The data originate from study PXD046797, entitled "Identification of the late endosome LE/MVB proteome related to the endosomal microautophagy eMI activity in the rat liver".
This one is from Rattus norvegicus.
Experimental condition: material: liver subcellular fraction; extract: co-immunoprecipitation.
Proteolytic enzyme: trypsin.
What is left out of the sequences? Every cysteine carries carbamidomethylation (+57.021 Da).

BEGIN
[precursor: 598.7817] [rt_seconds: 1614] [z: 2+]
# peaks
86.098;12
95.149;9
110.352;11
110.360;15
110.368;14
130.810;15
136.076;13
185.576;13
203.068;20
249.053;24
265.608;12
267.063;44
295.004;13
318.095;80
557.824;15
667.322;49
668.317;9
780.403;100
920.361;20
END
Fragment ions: 86.098 imm(L/I), 136.076 imm(Y), 203.068 b2, 318.095 b3, 667.322 y6, 780.403 y7
Peptide candidates:
* SDDVINASGYR (prob. 90%)
Mods: none
Share of listed intensity explained: 56%
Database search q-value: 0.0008
From protein: medium-chain acyl-CoA ligase (Acsm1, A0A0G2K125)
Taxon: Rattus norvegicus
Stretches of unproven order: S1-D2, N6-R11